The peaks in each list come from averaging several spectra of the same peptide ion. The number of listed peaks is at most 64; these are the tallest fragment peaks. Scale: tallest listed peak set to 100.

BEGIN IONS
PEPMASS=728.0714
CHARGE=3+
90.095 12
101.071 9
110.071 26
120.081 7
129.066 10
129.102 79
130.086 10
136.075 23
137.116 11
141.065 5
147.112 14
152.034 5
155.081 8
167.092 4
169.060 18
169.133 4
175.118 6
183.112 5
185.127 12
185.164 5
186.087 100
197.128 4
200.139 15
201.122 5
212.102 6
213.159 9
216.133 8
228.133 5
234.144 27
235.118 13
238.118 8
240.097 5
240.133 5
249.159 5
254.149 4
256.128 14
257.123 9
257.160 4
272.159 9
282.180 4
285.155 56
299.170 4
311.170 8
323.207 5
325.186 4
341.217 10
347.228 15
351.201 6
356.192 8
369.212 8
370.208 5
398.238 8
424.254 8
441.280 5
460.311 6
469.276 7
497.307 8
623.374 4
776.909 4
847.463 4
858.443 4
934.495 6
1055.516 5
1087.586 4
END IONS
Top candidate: PGTIK[Label:13C(6)15N(2)]PHTKFESEVYILSK
Probability correct: 0.99
Mods: a heavy SILAC label on K5; Formula: C95[13C]6H160N22[15N]2O29; Theoretical neutral mass: 2181.1925 Da; Matched intensity: 40%; Residues the ladder does not order: P1-G2, K5-V14
Fragment annotation:
129.102  y1-18
234.144  y2
110.071  immonium H
136.075  immonium Y
347.228  y3
147.112  y1
256.128  b3
130.086  y1-17
341.217  a4
272.159  int(GTI)
155.081  b2
369.212  b4
238.118  b3-18
216.133  y2-18
120.081  immonium F
460.311  y4
351.201  b4-18
228.133  a3
254.149  int(GTI-18)
623.374  y5

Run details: Species sampled: Escherichia coli. Fragmentation technique: HCD.